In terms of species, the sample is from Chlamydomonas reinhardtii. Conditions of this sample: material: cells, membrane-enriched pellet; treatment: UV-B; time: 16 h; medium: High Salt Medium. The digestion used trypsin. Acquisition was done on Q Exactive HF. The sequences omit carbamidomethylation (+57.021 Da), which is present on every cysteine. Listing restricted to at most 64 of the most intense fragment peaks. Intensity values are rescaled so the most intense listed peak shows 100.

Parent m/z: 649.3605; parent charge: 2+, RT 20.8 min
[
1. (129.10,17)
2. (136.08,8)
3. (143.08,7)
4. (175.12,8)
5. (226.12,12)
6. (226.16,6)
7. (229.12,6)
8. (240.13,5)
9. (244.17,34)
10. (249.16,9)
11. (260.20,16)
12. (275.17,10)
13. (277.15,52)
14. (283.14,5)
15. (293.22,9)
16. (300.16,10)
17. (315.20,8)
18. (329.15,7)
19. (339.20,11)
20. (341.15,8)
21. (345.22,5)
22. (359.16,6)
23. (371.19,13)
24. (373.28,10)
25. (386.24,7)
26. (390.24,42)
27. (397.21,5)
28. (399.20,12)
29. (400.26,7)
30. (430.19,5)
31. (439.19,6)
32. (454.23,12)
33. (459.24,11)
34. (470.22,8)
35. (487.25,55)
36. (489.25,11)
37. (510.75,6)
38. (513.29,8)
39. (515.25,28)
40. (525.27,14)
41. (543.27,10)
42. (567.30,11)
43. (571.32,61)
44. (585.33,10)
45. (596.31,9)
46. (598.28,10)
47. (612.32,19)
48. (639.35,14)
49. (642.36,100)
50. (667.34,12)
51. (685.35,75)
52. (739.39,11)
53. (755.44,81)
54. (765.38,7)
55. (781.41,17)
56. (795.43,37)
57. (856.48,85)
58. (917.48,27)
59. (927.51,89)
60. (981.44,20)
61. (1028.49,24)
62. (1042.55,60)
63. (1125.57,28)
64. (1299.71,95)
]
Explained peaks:
y2 +PK: 244.17
y3 +A: 315.20
y4 +A: 386.24
y6 +GQ: 571.32
y7 +A: 642.36
y8 +L: 755.44
y9 +T: 856.48
y10 +A: 927.51
y11 +D: 1042.55
b2 +AA: 143.08
b4 +LD: 371.19
b6 +AT: 543.27
y1-18: 129.10
y2-18: 226.16
b6-18: 525.27
int(AAP): 240.13
int(ALD): 300.16
Shortlist:
1. AALDATLAGQAAPK (almost certain)
Formula: C56H96N16O19; Theoretical neutral mass: 1296.7038 Da; Intensity explained: 42%; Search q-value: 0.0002; Source protein: Thioredoxin domain-containing protein (CHLRE_17g715500v5, A8JDA2); Residues whose order the peaks leave open: G9-Q10, P13-K14